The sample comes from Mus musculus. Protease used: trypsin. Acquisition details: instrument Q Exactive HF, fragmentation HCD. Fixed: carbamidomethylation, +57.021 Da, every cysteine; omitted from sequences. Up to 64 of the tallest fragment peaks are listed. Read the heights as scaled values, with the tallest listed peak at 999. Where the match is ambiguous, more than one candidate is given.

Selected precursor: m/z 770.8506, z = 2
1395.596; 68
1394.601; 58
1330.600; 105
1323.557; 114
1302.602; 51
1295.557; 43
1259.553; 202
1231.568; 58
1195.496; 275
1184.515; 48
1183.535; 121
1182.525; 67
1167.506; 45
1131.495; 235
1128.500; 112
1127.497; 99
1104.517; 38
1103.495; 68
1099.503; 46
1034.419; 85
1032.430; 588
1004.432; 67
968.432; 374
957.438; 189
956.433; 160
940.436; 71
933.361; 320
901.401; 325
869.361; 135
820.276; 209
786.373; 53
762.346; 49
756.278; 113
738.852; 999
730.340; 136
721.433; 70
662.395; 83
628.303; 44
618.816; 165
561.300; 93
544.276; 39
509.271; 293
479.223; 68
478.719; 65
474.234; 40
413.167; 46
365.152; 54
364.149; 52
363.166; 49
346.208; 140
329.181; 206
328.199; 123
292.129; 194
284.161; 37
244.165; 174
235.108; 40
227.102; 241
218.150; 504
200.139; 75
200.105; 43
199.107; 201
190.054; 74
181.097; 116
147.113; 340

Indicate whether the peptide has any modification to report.
Yes, this peptide carries acetylation on the N-terminus and oxidation on M1.

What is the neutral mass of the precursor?
1539.687 Da, obtained as 2 × (m/z − 1.00728).

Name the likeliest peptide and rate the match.
(+42.01)-M(+15.99)DDREDLVYQAK
Assignment confidence: 99%

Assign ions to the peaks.
- 147.113: y1
- 218.150: y2
- 346.208: y3
- 509.271: y4
- 721.433: y6
- 561.300: y9++
- 618.816: y10++
- 190.054: b1
- 820.276: b6
- 933.361: b7
- 1032.430: b8
- 1195.496: b9
- 1323.557: b10
- 1394.601: b11
- 200.139: y2-H2O
- 328.199: y3-H2O
- 329.181: y3-NH3
- 756.278: b6-CH4SO
- 869.361: b7-CH4SO
- 968.432: b8-CH4SO
- 1131.495: b9-CH4SO
- 1259.553: b10-CH4SO
- 1004.432: a8
- 1295.557: a10
- 738.852: p-CH4SO++
- 762.346: p-NH3++
- 363.166: int. YQA
- 1395.596: b11 isotope
Probable second peptide in the scan: DRVAGESADPEPEPEADYYAK [z=3] - y4 544.276, b6 628.303, y6 730.340, b8 786.373, b9 901.401, y8 956.433, b11 1127.497, y10 1182.525